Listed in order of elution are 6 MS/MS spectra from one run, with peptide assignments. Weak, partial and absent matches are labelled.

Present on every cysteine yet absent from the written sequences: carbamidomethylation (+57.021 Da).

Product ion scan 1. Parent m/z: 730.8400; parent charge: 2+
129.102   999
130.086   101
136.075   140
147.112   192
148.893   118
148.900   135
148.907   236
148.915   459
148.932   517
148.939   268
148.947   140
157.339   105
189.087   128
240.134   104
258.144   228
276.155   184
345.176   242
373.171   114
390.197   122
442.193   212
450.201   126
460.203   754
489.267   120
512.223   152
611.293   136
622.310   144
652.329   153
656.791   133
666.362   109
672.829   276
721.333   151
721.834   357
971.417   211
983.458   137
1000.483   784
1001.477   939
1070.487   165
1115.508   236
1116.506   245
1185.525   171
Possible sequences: none found

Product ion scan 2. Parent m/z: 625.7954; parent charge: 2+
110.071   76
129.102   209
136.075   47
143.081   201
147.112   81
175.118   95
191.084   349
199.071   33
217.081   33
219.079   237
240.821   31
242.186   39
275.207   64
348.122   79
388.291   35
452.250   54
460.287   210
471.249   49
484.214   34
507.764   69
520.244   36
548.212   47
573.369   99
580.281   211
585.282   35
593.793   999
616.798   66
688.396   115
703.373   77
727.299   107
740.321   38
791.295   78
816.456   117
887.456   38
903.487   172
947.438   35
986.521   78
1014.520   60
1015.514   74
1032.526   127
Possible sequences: unknown

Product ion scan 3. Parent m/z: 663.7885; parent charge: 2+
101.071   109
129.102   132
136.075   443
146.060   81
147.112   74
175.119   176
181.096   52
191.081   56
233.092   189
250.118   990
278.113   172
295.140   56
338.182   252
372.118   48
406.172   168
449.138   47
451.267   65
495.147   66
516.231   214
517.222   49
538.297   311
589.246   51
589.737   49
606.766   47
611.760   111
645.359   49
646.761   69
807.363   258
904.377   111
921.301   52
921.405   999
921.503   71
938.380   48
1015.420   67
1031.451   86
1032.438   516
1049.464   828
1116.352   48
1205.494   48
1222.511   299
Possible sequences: not identified

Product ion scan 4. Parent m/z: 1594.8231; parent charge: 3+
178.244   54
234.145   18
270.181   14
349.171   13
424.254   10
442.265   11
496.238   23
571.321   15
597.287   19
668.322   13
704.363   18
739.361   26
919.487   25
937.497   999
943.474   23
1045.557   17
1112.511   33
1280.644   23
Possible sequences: none found

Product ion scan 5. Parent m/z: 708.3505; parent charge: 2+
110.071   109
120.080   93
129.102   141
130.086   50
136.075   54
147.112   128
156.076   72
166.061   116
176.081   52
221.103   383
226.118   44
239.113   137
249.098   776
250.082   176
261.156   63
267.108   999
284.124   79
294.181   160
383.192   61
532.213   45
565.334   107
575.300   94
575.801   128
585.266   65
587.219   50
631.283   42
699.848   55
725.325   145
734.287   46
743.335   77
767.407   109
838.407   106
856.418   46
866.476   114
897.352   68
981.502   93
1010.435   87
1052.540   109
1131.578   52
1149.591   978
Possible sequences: no peptide assigned

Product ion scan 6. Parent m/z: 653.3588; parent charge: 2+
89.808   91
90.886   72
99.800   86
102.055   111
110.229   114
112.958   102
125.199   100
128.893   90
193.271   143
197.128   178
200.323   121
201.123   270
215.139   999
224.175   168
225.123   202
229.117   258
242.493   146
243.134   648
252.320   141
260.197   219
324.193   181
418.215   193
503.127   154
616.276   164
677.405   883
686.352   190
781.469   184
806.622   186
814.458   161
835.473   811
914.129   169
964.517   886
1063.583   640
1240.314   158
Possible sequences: unidentified

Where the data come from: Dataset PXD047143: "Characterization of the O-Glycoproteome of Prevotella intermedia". The biological source of the sample is Prevotella intermedia ATCC 25611 = DSM 20706. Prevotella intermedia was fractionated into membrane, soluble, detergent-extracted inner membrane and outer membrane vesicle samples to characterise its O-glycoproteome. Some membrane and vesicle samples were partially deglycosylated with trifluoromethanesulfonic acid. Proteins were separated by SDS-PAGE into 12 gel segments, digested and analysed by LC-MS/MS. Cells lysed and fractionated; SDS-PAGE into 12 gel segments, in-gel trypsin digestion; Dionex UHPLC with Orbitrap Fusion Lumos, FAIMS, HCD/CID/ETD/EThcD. Proteolysis: trypsin. Source instrument: Orbitrap Fusion Lumos.